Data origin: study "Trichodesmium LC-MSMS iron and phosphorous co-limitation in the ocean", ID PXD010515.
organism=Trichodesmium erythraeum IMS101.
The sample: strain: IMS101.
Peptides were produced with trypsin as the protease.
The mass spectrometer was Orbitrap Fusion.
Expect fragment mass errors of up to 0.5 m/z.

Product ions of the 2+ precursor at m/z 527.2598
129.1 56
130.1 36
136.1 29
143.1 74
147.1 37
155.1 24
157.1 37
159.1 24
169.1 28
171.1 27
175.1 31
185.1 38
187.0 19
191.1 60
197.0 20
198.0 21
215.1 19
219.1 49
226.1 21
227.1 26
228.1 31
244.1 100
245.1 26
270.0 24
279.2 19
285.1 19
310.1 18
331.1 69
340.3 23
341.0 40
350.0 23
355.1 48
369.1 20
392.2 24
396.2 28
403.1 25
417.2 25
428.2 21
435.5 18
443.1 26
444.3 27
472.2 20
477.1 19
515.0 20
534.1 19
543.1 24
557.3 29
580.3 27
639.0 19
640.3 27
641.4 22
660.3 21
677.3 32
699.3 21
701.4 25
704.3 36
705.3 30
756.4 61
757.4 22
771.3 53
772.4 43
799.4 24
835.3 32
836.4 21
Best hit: SMMM(ox)LLSPK
Match confidence: 98%
Calculated monoisotopic mass: 1052.5068 Da | Share of listed intensity explained: 31% | Backbone bonds with an ion: 7 of 8 | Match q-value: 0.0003 | Protein: Translation initiation factor IF-3 (infC, Q117J9) | Protein's organism: Trichodesmium erythraeum | Stretches of unproven order: S1-M2
Peak identities:
129.1 56 y1-H2O
130.1 36 unassigned
136.1 29 unassigned
143.1 74 unassigned
147.1 37 y1
155.1 24 unassigned
157.1 37 unassigned
159.1 24 unassigned
169.1 28 unassigned
171.1 27 unassigned
175.1 31 unassigned
185.1 38 unassigned
187.0 19 unassigned
191.1 60 a2
197.0 20 unassigned
198.0 21 unassigned
215.1 19 unassigned
219.1 49 b2
226.1 21 y2-H2O
227.1 26 y2-NH3
228.1 31 unassigned
244.1 100 y2
245.1 26 unassigned
270.0 24 unassigned
279.2 19 y5 2+
285.1 19 unassigned
310.1 18 unassigned
331.1 69 y3
340.3 23 unassigned
341.0 40 unassigned
350.0 23 b3
355.1 48 unassigned
369.1 20 unassigned
392.2 24 unassigned
396.2 28 unassigned
403.1 25 unassigned
417.2 25 unassigned
428.2 21 unassigned
435.5 18 unassigned
443.1 26 unassigned
444.3 27 y4
472.2 20 unassigned
477.1 19 unassigned
515.0 20 unassigned
534.1 19 unassigned
543.1 24 unassigned
557.3 29 y5
580.3 27 unassigned
639.0 19 unassigned
640.3 27 unassigned
641.4 22 unassigned
660.3 21 unassigned
677.3 32 unassigned
699.3 21 unassigned
701.4 25 unassigned
704.3 36 y6
705.3 30 unassigned
756.4 61 unassigned
757.4 22 unassigned
771.3 53 unassigned
772.4 43 unassigned
799.4 24 unassigned
835.3 32 y7
836.4 21 y7 isotope